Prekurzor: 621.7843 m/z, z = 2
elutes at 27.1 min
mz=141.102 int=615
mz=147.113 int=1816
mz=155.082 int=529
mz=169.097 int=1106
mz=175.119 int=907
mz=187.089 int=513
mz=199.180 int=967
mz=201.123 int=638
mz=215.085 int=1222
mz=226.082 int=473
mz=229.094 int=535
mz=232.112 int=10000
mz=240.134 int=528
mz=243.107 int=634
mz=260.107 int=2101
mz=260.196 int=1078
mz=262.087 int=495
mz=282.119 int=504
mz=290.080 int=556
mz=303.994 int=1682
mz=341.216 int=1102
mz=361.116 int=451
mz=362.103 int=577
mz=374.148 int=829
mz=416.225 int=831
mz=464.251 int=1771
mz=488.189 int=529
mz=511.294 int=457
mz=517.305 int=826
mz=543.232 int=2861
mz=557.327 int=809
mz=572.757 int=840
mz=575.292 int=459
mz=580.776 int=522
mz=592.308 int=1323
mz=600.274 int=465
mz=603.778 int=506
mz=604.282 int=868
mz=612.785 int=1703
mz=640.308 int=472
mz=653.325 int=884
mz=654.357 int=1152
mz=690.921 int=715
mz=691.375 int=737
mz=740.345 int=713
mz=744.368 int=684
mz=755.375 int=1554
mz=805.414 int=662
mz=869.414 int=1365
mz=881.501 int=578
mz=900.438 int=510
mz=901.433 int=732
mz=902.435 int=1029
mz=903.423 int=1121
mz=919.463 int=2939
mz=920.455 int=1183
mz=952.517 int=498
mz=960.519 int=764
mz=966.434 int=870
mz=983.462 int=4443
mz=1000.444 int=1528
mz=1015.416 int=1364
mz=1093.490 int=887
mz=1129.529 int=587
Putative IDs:
  C[+57.0215]VNNYQGM[+15.9949]LK (very high, 99%)
Mods: carbamidomethylation on C1 and oxidation on M8; Calculated mass: 1241.5533 Da; Precursor mass error: +0.6 ppm; Share of listed intensity explained: 48%; Cleavages seen: 7 of 9; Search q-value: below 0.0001; Source protein: TIP41-like protein (TIPRL, A0A3Q1MI24); Species: Bos taurus; Measured neutral mass: 1241.554 Da; Order not shown by the fragments: C1-V2, G7-M8
Matched peaks:
147.113 → y1
260.196 → y2
464.251 → y4
592.308 → y5
755.375 → y6
869.414 → y7
983.462 → y8
260.107 → b2
374.148 → b3
488.189 → b4
575.292 → y5-NH3
691.375 → y6-CH4SO
805.414 → y7-CH4SO
919.463 → y8-CH4SO
966.434 → y8-NH3
232.112 → a2
612.785 → parent-H2O^2+
229.094 → internal-NN

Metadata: The sample analysed here came from Bos taurus. The proteins had been digested by trypsin. Instrument: Q Exactive (fragmentation by HCD).